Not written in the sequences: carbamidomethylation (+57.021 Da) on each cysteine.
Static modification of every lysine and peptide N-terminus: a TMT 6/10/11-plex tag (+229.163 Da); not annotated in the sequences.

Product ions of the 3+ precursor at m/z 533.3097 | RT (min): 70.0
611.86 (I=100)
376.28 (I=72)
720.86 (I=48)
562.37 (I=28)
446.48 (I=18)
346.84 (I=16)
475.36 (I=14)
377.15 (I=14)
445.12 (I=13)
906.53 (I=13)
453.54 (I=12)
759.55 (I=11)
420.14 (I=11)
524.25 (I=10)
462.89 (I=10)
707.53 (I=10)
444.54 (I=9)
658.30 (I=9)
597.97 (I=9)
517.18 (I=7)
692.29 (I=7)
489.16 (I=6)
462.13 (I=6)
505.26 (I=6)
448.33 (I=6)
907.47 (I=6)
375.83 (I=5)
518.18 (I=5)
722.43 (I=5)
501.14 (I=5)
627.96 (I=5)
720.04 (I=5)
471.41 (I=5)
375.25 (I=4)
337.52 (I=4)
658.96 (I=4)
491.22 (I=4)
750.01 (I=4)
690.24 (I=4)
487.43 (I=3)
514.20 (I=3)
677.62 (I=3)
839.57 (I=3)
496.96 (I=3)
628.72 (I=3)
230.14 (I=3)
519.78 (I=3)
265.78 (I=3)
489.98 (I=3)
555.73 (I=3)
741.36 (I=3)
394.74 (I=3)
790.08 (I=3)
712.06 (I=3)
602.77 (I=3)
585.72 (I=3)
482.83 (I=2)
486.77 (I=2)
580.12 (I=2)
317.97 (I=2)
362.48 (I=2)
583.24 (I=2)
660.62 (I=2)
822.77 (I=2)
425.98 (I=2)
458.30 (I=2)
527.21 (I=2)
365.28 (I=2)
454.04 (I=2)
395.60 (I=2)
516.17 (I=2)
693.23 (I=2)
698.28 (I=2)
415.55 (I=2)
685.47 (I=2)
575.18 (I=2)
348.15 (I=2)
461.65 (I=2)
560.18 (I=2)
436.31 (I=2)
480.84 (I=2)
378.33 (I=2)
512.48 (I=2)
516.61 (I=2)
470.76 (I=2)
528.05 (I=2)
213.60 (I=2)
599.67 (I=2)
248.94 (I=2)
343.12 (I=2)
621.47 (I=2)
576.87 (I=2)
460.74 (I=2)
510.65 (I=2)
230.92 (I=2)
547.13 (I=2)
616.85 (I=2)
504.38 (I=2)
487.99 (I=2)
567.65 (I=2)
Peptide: DLSITFCGVK
Conf.: 99%
Could also be: -
Modifications: only the fixed ones
Elemental formula: C66[13C]8H122N14[15N]2O20S
Theoretical neutral mass: 1596.8951 Da
Share of listed intensity explained: 40%
Backbone bonds with an ion: 5 of 9
From protein: NAD-dependent dihydropyrimidine dehydrogenase subunit PreA (preA, Q8X643)
Species: Escherichia coli
Neutral mass: 1596.907 Da
Order not fixed by the main ion series: D1-I4, C7-G8
Peak labels: 346.84 y4++, 376.28 y1, 377.15 y1 13C, 420.14 y5++, 475.36 y2, 611.86 b9++, 658.30 b4, 759.55 b5, 839.57 y5, 906.53 b6, 907.47 b6 13C

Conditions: The sample under study is from Escherichia coli. Sample details: strain: DH5-alpha; material: cell lysate digest; medium: LB broth. Protease used: trypsin. Instrument and fragmentation method: Orbitrap Fusion, CID. Fragment m/z values are accurate only to about 0.5.